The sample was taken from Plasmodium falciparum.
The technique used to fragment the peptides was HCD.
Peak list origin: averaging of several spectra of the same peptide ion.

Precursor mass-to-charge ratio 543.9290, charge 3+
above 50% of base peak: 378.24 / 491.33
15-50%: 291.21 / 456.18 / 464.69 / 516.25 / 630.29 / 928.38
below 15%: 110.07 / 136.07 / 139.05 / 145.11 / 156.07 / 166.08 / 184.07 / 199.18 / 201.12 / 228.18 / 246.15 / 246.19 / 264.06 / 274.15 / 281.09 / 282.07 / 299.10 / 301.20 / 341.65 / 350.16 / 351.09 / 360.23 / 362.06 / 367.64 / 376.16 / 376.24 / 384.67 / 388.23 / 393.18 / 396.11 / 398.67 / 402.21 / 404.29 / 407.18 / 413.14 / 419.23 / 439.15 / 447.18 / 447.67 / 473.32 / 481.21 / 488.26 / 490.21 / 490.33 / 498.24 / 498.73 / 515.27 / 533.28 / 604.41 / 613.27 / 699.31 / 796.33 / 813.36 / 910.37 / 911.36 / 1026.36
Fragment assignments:
291.21: y_1 +K(itraq4)
378.24: y_2 +S
491.33: y_3 +L
604.41: y_4 +I
274.15: b_1 +(itraq4)-E
402.21: b_2 +Q
516.25: b_3 +N
630.29: b_4 +N
1026.36: b_7 +S(ph)ND
360.23: y_2-H2O
473.32: y_3-H2O
498.24: b_3-H2O
613.27: b_4-NH3
699.31: b_5-H3PO4
813.36: b_6-H3PO4
928.38: b_7-H3PO4
246.15: a_1
488.26: a_3
201.12: int(LS)
145.11: intact tag
Proposed sequence: (itraq4)-EQNNS(ph)NDILSK(itraq4), probability 0.99
Formula: C58[13C]6H109N18[15N]2O27P
Intensity explained: 66%
Residues the ladder does not order: S5-D7